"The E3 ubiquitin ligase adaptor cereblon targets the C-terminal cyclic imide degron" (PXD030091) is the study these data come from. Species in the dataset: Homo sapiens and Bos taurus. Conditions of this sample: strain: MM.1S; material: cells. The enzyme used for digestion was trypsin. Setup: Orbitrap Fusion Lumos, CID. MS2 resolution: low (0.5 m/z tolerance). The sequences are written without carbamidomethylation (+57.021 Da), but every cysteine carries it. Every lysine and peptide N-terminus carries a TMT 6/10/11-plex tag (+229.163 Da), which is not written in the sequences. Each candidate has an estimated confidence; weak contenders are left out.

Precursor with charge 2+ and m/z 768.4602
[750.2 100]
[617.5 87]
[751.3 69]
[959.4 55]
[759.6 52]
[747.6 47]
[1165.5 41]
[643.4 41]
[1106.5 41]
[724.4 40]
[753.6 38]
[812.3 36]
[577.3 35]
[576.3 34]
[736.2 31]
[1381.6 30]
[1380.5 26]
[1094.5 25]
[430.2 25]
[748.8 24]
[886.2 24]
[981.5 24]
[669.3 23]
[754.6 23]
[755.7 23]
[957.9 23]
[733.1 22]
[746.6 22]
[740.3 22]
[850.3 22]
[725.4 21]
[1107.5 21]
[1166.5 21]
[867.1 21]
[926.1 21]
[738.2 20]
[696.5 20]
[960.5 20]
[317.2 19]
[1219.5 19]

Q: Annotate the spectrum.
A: y8 812.3 | y9 959.4 | y10 1106.5 | y11 1219.5 | b1 317.2 | b2 430.2 | b3 577.3 | b4 724.4 | b7 981.5 | b8 1094.5 | b9 1165.5 | b6-H2O 850.3 | a4 696.5 | precursor-H2O^2+ 759.6 | b4 13C 725.4 | y9 13C 960.5 | y10 13C 1107.5 | b9 13C 1166.5

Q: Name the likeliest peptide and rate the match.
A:
1. SLFFGSILAPVR - very strong